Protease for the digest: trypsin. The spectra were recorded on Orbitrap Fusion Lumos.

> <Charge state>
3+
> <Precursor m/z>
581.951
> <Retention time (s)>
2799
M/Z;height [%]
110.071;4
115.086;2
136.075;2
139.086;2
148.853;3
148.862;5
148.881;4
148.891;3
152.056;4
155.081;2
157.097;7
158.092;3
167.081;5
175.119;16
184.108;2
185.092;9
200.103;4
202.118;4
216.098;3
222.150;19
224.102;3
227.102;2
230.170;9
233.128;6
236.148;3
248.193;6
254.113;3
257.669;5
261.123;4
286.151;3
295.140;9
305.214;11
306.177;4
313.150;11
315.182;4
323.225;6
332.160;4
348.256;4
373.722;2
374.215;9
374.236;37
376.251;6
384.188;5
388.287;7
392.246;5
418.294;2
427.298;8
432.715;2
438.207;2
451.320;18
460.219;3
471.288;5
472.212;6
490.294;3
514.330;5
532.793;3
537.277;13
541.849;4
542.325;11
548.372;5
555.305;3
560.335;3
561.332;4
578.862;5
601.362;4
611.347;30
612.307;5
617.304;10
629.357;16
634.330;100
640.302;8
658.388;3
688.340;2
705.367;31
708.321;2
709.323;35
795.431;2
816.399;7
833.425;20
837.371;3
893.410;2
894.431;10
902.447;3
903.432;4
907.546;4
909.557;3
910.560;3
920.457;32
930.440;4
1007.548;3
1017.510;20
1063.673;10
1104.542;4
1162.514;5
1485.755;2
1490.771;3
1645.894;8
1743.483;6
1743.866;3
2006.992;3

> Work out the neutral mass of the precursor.
1742.831 Da; that is (m/z − 1.00728) times 3.

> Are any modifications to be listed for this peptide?
Yes. Reportable: a TMTpro tag on the N-terminus and phosphorylation on S1.

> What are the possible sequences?
[TMTpro]-S[Phospho]PASPSQAPYAQR (prob. 99%)

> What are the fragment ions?
imm Y = 136.075, internal SP-CO = 157.097, y1-NH3 = 158.092, internal SP-H2O = 167.081, y1 = 175.119, internal SP = 185.092, internal QA = 200.103, internal SQ = 216.098, internal PY-CO = 233.128, internal PY = 261.123, y2-NH3 = 286.151, internal PSQ-H2O = 295.140, tag ion = 305.214, internal PSQ = 313.150, internal APY = 332.160, y3 = 374.215, internal PSQA = 384.188, internal QAPY = 460.219, b2-H3PO4 = 471.288, b1 = 472.212, y4 = 537.277, b3-H3PO4 = 542.325, a3 = 612.307, y5-NH3 = 617.304, b4-H3PO4 = 629.357, y5 = 634.330, b3 = 640.302, y6-NH3 = 688.340, y6 = 705.367, b4-H2O = 709.323, y7-NH3 = 816.399, y7 = 833.425, b6-H2O = 893.410, y8-H2O = 902.447, y8-NH3 = 903.432, y8 = 920.457, y9 = 1017.510, y10 = 1104.542

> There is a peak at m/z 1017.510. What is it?
The ion y9 accounts for m/z 1017.510: the last 9 residues (PSQAPYAQR), charge 1+.

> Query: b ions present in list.
b1 and b3.

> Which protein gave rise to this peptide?
Cytoplasmic polyadenylation element-binding protein 3 (Cpeb3, Q7TN99), residues 194 to 206.